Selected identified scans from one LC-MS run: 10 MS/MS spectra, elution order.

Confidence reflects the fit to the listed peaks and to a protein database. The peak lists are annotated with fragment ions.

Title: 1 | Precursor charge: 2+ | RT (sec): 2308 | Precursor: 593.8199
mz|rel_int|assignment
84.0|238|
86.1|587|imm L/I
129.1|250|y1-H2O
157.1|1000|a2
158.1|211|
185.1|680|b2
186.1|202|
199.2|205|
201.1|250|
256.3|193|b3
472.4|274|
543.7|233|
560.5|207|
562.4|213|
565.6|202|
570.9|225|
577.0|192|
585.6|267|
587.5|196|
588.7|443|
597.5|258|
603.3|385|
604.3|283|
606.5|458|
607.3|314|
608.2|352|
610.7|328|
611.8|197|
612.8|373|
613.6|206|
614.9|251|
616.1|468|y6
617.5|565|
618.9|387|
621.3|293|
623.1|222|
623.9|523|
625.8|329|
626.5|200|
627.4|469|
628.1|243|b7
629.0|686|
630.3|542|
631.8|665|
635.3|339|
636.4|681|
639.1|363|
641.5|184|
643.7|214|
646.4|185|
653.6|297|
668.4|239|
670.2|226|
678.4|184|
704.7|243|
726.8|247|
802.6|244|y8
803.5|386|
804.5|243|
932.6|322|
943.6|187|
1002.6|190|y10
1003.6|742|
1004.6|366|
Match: AIAEGEGEGILK (confidence 0.90)

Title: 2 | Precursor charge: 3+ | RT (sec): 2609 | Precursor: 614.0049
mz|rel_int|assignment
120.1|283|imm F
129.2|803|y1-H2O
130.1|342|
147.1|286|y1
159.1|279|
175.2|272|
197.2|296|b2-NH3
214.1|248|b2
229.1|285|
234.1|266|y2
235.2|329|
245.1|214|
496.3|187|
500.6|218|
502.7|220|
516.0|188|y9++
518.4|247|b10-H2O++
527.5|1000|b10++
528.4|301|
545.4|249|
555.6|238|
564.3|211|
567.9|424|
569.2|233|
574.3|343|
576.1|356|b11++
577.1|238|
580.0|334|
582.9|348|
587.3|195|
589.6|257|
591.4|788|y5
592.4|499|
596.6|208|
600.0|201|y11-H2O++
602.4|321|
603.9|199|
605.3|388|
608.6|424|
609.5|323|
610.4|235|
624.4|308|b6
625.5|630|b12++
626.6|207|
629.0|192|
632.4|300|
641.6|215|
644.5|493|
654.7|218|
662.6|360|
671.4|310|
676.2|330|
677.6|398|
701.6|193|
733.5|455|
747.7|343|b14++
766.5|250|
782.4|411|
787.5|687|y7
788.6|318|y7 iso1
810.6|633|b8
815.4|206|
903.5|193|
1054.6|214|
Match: GRPLAEGEKDPVPFISK (confidence 0.99)

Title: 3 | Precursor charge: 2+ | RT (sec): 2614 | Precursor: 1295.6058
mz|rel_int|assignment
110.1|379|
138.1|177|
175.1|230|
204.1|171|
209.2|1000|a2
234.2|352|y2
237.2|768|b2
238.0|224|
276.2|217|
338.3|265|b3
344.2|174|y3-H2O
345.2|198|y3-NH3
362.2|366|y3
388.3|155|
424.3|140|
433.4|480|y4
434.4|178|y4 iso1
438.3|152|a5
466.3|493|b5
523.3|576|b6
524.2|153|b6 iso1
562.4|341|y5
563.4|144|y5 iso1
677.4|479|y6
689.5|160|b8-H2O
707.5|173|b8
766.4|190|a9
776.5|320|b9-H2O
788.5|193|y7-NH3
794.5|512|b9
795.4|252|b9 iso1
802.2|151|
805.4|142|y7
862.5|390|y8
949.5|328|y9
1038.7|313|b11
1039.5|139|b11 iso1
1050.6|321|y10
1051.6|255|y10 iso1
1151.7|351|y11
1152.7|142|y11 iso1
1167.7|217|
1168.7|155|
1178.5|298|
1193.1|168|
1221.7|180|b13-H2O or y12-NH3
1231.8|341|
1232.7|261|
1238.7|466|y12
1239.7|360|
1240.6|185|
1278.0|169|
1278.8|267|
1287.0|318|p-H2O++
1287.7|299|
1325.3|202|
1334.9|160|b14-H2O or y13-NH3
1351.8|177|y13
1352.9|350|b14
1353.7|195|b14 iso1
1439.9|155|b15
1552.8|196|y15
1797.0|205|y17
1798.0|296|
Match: HVTGAGPSSPFSNLSTTSGQDEAQSK (confidence 0.99)

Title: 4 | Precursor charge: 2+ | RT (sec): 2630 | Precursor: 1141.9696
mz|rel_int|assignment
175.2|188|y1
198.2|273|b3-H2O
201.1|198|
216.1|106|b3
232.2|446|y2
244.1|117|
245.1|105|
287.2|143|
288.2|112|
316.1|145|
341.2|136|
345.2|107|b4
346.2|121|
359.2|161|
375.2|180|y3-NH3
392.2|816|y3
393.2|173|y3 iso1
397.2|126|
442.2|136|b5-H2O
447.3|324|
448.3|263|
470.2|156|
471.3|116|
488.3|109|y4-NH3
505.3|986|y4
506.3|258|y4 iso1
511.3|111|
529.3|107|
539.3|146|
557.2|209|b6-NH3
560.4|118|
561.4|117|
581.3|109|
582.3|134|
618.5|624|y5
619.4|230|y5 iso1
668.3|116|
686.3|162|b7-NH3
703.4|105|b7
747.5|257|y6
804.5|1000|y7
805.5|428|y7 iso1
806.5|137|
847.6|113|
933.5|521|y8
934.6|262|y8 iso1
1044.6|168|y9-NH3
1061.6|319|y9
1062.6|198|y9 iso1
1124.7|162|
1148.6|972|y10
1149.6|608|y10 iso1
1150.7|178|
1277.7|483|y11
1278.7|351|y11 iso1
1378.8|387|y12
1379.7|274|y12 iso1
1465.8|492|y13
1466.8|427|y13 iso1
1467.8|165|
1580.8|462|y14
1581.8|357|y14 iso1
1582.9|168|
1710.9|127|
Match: GSAEDNEDSTESQEGEILC[+57.0215]GR (confidence 0.99)

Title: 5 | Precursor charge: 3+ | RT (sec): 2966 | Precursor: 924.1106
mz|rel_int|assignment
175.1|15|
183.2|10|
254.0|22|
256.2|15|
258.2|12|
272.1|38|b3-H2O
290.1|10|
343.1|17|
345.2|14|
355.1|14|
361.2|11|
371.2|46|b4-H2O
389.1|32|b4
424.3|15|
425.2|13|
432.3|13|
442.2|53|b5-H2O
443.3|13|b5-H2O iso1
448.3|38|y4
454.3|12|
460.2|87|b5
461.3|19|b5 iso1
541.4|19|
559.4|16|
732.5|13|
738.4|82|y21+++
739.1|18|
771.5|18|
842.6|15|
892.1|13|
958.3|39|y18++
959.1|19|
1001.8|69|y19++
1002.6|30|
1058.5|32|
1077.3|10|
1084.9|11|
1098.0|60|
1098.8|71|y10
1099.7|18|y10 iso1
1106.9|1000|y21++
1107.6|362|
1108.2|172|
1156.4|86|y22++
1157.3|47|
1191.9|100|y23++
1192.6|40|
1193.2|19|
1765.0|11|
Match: DSSVAVPLSAC[+57.0215]SNAALEHANRGDATTR (confidence 0.90)

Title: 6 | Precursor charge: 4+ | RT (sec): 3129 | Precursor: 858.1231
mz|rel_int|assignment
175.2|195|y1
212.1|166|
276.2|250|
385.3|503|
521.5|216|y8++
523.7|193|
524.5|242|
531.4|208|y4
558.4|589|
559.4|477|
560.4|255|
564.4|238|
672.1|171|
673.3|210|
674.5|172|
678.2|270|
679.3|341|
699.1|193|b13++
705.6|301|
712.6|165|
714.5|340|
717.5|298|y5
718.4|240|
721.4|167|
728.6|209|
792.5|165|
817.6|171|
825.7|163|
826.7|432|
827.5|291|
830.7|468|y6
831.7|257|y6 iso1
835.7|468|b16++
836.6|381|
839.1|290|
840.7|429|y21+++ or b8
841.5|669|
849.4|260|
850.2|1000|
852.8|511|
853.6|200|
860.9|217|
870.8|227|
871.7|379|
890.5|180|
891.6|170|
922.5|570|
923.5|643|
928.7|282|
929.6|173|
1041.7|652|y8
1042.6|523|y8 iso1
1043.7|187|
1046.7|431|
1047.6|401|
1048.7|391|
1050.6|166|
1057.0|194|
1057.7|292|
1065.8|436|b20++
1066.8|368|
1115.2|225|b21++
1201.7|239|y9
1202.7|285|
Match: ELTGHTNSAHC[+57.0215]STSADANC[+57.0215]DVC[+57.0215]PNLWEVQR (confidence 0.90)

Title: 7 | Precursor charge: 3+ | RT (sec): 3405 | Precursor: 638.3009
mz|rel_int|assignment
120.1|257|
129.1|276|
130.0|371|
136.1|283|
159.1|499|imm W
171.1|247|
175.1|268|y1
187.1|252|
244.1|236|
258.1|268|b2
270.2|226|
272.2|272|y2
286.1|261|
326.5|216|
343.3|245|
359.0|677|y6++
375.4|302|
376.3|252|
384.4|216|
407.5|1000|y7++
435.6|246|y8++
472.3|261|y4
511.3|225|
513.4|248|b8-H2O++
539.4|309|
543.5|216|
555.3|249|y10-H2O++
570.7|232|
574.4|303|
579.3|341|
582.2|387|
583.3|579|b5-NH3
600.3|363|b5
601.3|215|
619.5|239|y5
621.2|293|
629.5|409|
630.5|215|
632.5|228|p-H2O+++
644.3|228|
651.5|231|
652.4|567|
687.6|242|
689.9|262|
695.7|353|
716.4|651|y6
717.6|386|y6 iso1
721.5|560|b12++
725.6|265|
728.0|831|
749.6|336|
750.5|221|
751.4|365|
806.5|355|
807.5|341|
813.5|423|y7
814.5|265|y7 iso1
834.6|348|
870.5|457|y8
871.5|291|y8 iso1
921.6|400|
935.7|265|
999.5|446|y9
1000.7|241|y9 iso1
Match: QEVNEWQEGPPM[+15.9949]ISPR (confidence 0.99)

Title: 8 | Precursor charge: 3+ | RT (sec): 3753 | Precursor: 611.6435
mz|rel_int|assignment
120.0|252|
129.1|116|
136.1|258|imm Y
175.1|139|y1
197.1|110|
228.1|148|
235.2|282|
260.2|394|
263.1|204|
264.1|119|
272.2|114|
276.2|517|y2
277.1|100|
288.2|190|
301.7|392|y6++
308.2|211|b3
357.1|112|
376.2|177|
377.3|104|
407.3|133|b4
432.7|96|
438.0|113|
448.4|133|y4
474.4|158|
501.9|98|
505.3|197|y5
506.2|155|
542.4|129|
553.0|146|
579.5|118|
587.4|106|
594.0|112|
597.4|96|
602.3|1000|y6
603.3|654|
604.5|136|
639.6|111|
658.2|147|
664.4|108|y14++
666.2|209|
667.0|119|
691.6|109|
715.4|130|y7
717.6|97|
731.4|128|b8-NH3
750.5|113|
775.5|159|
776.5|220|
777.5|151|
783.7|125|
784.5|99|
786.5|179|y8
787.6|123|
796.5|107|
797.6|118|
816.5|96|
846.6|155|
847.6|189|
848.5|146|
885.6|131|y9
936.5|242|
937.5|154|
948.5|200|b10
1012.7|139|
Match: SGYVVNAGAEVALPGGDTR (confidence 0.99)

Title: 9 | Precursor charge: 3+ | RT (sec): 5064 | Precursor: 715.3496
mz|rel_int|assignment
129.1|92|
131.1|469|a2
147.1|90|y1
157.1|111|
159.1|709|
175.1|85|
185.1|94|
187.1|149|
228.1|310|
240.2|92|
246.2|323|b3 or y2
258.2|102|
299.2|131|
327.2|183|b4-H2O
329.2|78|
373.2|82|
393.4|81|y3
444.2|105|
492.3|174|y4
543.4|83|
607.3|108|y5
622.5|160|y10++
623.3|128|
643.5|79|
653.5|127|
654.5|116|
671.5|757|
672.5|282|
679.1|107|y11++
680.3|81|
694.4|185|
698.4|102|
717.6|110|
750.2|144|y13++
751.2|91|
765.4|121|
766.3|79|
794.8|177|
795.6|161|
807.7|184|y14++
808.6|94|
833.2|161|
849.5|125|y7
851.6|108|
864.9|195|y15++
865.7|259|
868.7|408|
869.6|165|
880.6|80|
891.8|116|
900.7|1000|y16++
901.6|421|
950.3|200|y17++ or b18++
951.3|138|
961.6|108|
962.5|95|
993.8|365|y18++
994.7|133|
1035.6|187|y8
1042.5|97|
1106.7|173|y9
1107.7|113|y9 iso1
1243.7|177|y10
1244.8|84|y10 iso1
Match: SASVADDAALHAWLEDVM[+15.9949]VK (confidence 0.99)

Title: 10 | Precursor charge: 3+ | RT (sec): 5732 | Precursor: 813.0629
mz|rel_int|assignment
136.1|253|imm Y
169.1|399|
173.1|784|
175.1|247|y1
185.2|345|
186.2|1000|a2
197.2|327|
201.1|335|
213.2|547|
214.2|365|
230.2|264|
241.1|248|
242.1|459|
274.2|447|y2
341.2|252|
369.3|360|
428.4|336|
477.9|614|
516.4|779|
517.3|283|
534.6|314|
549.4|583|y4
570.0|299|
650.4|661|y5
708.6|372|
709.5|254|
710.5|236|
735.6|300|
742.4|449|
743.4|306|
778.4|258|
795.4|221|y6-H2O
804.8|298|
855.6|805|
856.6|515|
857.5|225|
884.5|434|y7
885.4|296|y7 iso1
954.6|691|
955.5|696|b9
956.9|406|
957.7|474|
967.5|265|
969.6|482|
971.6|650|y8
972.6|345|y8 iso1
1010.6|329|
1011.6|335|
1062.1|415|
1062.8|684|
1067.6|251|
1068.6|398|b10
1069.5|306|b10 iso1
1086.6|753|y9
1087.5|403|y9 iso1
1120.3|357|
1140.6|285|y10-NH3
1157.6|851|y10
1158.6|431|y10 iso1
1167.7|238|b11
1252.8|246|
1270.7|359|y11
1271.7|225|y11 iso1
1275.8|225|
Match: NVPVFGDPEIVLADSAYTC[+57.0215]DVR (confidence 0.99)

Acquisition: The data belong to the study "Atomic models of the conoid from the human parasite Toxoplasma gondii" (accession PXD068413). The sample was sourced from Toxoplasma gondii. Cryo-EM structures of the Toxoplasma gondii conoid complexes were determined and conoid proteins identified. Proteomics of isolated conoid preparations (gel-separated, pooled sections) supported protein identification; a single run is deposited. The protein sample was treated with trypsin for digestion. MS used: Orbitrap Eclipse. Expect fragment mass errors of up to 0.5 m/z.